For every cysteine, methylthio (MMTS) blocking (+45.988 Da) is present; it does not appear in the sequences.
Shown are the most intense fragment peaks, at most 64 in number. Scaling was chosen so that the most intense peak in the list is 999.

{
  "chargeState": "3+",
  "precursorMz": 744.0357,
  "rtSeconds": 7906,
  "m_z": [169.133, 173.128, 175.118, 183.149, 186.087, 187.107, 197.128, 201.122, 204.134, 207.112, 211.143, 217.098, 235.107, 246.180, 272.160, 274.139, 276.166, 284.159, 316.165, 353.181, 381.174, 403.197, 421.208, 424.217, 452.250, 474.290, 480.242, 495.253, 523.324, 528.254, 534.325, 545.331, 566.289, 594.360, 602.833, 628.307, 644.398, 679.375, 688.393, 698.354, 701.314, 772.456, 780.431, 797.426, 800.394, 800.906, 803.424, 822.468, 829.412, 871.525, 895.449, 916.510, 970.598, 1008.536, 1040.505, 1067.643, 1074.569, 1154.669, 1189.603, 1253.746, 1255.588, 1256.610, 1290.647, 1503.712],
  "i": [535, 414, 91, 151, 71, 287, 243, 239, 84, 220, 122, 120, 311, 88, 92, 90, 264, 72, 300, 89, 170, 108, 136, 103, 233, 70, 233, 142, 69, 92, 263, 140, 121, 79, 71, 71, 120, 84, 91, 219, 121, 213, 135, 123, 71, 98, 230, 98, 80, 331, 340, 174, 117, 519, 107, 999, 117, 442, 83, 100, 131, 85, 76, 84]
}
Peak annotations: 175.118 -> y1 +R, 276.166 -> y2 +T, 528.254 -> y4 +HD, 698.354 -> y6 +GL, 797.426 -> y7 +V, 1040.505 -> y9 +NE, 1255.588 -> y11 +SQ, 628.307 -> y11++, 1503.712 -> y13 +TF, 201.122 -> b2 +SL, 272.160 -> b3 +A, 173.128 -> a2
Rank 1: SLANPIMTFSQNEVGLHDTR
Confidence: very strong, 99%
Other contenders: none
PTMs: none
Elemental formula: C95H152N28O32S
Theoretical neutral mass: 2229.0848 Da
Share of listed intensity explained: 17%
From protein: Membrane protein PTM1 (PTM1, P32857)
Species: Saccharomyces cerevisiae

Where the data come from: The specimen is from Saccharomyces cerevisiae. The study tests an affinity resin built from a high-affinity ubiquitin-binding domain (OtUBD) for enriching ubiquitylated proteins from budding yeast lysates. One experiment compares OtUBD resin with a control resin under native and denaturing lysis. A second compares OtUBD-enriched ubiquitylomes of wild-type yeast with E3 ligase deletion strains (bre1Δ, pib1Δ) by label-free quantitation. Sample details: material: whole cell lysate, affinity pulldown eluate; medium: YPD; time: mid-exponential phase. Digest: trypsin. Measurements were performed with Q Exactive as the instrument.